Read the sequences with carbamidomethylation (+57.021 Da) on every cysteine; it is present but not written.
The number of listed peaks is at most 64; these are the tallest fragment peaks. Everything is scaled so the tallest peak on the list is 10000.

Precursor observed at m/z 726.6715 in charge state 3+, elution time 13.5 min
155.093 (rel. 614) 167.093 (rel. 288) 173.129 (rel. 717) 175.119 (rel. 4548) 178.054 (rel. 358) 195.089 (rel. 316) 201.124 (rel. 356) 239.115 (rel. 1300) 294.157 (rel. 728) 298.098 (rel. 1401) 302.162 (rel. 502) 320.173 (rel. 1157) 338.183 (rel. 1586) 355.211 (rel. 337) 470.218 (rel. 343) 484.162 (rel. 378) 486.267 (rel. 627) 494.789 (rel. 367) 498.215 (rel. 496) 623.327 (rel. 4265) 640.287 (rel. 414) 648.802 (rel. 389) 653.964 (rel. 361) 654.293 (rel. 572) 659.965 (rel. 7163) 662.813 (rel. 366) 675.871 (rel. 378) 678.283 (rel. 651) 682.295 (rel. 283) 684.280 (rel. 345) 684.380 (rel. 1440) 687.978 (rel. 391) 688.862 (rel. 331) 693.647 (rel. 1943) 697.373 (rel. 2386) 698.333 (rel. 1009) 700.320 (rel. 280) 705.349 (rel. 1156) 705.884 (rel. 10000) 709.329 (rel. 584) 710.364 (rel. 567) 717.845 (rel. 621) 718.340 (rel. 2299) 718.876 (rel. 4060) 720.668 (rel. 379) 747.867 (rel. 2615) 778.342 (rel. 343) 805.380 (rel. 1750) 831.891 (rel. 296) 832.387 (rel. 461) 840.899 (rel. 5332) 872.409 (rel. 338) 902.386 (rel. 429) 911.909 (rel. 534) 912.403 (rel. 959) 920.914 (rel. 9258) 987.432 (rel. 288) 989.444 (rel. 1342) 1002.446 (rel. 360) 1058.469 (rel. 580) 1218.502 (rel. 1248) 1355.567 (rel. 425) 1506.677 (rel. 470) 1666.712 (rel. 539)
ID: VTHCADVACQAARDHPVDR
Reliability: 0.99
Alternative assignments: none
Explained intensity: 60% | Bonds covered: 11 of 18 | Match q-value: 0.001 | Protein match: Uncharacterized protein (NITINOP_1004, A0A0S4KUG9) | Species: Candidatus Nitrospira
Matched peaks: {"y16++": 920.914, "y17+++": 659.965, "y15++": 840.899, "y1+": 175.119, "y5+": 623.327, "y13++": 747.867, "y18+++": 693.647, "y14++": 805.380, "b3+": 338.183, "HC internal": 298.098, "y17++": 989.444, "TH internal": 239.115, "b3-H2O+": 320.173, "y12++": 698.333, "y16-NH3++": 912.403, "a2+": 173.129, "y4+": 486.267, "y16-H2O++": 911.909, "b4+": 498.215, "y15-NH3++": 832.387, "precursor-H2O+++": 720.668, "HCAD internal": 484.162, "y11++": 662.813, "b18++": 1002.446, "b2+": 201.124, "b6+": 684.280, "a4+": 470.218, "b14++": 778.342, "y15-H2O++": 831.891}

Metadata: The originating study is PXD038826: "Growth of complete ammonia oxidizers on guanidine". The specimen is from Candidatus Nitrospira inopinata. The proteins underwent trypsin digestion. Recorded with HCD fragmentation (instrument: Q Exactive HF).